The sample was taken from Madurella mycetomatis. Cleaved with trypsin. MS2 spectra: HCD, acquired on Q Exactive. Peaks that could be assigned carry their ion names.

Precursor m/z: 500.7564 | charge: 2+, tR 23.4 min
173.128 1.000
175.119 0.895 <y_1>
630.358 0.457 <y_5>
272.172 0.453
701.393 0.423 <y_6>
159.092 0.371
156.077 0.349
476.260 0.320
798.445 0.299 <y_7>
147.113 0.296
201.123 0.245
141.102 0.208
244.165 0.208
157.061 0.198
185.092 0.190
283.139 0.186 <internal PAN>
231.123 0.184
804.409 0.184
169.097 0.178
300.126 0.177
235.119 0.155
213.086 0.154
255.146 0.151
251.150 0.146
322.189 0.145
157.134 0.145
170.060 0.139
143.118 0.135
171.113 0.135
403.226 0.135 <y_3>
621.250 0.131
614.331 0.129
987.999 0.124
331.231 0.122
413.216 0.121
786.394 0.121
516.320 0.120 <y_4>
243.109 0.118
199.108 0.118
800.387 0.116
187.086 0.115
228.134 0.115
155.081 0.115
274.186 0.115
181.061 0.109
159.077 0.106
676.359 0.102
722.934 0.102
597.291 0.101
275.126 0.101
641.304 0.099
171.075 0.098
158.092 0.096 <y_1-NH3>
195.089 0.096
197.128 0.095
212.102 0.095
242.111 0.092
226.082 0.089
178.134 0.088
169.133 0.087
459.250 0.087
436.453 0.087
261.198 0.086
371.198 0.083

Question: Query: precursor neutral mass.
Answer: 999.498 Da, obtained as 2 × (m/z − 1.00728).

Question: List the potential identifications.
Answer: SDPANIVER [high]

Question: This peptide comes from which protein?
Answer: Large ribosomal subunit protein mL46 (MMYC01_200263, A0A175WH70), residues 179 to 187.